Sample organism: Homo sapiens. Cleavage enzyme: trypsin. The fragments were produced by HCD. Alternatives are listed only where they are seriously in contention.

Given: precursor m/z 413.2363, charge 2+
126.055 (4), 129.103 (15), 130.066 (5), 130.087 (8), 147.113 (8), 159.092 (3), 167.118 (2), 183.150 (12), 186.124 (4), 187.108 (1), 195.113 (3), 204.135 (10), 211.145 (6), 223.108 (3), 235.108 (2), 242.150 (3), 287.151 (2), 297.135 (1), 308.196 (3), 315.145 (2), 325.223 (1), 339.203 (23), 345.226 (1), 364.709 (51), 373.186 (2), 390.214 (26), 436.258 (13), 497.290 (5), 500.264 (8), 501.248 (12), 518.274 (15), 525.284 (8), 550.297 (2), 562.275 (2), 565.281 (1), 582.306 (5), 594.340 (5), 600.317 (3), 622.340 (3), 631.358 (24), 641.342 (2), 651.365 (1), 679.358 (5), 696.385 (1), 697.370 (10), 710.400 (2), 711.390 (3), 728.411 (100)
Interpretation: PPLQWGK
How sure: firm, 99%
Protein match: ADP-ribosylhydrolase ARH1 (ADPRH, P54922) | Residues: 187-193 | Taxon: Homo sapiens | Order not fixed by the main ion series: none
Annotation: [(129.103, "y1-H2O+"), (130.087, "y1-NH3+"), (147.113, "y1+"), (159.092, "imm. W"), (167.118, "a2+"), (183.150, "internal PL-CO"), (186.124, "y2-H2O+"), (187.108, "y2-NH3+"), (195.113, "b2+"), (204.135, "y2+"), (211.145, "internal PL"), (242.150, "internal LQ"), (287.151, "internal QW-CO"), (308.196, "b3+"), (315.145, "internal QW"), (339.203, "internal PLQ"), (364.709, "y6++"), (373.186, "y3-NH3+"), (390.214, "y3+"), (436.258, "b4+"), (500.264, "y4-H2O+"), (501.248, "y4-NH3+"), (518.274, "y4+"), (525.284, "internal PLQW"), (582.306, "internal PLQWG"), (594.340, "a5+"), (622.340, "b5+"), (631.358, "y5+"), (651.365, "a6+"), (679.358, "b6+"), (711.390, "y6-NH3+"), (728.411, "y6+")]